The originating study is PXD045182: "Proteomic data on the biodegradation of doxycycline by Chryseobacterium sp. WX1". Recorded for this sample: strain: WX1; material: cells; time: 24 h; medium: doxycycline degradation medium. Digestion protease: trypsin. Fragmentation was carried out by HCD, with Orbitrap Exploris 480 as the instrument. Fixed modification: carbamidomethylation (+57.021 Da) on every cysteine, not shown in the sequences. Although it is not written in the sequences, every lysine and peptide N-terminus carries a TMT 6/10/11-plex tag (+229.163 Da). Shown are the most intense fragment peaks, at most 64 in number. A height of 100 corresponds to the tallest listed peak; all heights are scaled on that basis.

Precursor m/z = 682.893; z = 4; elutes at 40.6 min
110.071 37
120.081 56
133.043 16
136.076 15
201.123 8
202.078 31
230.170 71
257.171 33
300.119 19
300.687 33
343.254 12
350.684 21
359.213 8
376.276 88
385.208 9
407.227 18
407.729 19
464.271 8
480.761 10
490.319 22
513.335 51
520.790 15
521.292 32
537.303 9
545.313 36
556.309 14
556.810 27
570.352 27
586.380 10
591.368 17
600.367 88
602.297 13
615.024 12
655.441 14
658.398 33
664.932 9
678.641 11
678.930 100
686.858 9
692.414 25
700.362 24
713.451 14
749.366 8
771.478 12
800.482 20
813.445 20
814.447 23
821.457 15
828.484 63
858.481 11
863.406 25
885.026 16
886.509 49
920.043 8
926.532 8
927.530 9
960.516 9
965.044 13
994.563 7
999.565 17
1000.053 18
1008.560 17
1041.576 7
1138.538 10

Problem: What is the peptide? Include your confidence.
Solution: {"ISDILDIKPSDICSISHK": "99%"}

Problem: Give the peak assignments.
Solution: 110.07 (immonium H), 133.04 (immonium C(cam)), 201.12 (internal-SI), 230.17 (tag ion), 257.17 (y2²⁺), 300.12 (internal-PSD), 300.69 (y3²⁺), 343.25 (b1), 376.28 (y1), 480.76 (y6²⁺), 513.34 (y2), 537.30 (y7²⁺), 545.31 (b3), 586.38 (internal-DIK), 600.37 (y3), 615.02 (y12³⁺), 658.40 (b4), 678.64 (precursor-NH3⁴⁺), 678.93 (b8²⁺), 686.86 (y10²⁺), 713.45 (y4), 771.48 (b5), 800.48 (y5), 828.48 (b11²⁺), 885.03 (b12²⁺), 886.51 (b6), 960.52 (y6), 965.04 (b13²⁺), 1000.05 (b14-NH3²⁺), 1008.56 (b14²⁺)

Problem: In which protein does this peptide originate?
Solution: XRE family transcriptional regulator (EG352_11845, A0AAD0YWV3, Chryseobacterium indologenes), residues 51 to 68; it is shared, with other genes numbering 1.

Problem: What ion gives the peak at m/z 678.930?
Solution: At m/z 678.930 the ion is b8²⁺, which denotes the first 8 residues (ISDILDIK), charge 2+.

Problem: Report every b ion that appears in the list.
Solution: b1, b3, b4, b5, b6, b8, b11, b12, b13 and b14.